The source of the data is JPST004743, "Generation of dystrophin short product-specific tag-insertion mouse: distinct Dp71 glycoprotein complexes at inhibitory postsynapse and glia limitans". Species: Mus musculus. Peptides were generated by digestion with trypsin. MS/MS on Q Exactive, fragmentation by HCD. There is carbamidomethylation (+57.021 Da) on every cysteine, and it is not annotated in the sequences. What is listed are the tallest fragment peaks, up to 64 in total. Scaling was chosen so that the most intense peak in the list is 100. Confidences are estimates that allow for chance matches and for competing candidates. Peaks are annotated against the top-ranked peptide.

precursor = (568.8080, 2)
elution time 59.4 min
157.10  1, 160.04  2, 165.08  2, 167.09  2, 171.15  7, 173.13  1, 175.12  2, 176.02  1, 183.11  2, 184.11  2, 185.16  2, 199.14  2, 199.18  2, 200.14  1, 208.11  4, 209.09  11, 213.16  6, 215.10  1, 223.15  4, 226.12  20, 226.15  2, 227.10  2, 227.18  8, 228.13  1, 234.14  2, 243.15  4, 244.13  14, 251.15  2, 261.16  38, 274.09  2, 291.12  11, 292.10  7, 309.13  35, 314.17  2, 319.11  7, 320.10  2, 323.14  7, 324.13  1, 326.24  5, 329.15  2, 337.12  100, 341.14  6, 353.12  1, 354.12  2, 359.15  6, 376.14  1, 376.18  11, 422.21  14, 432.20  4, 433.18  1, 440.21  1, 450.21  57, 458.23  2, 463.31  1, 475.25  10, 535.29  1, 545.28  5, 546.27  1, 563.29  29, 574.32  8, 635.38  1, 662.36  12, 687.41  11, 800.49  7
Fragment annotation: 261.16 -> y2 | 376.18 -> y3 | 475.25 -> y4 | 574.32 -> y5 | 687.41 -> y6 | 800.49 -> y7 | 337.12 -> b3 | 450.21 -> b4 | 563.29 -> b5 | 662.36 -> b6 | 243.15 -> y2-H2O | 244.13 -> y2-NH3 | 359.15 -> y3-NH3 | 458.23 -> y4-NH3 | 319.11 -> b3-H2O | 320.10 -> b3-NH3 | 432.20 -> b4-H2O | 433.18 -> b4-NH3 | 545.28 -> b5-H2O | 309.13 -> a3 | 422.21 -> a4 | 171.15 -> internal-VV-CO | 185.16 -> internal-IV-CO | 199.14 -> internal-VV | 199.18 -> internal-II-CO | 213.16 -> internal-IV | 215.10 -> internal-VD | 223.15 -> internal-HI-CO | 227.18 -> internal-II | 251.15 -> internal-HI | 314.17 -> internal-VVD | 326.24 -> internal-IIV | 329.15 -> internal-VDN | 463.31 -> internal-HIIV
Potential peptides:
* [Formyl]-NGHIIVVDNK (prob. 85%)
* something unlisted (prob. 15%)
Modified residues: formylation on the N-terminus; Formula: C49H81N15O16; Calculated mass: 1135.5986 Da; Cleavages seen: 6 of 9; Stretches of unproven order: N1-H3, N9-K10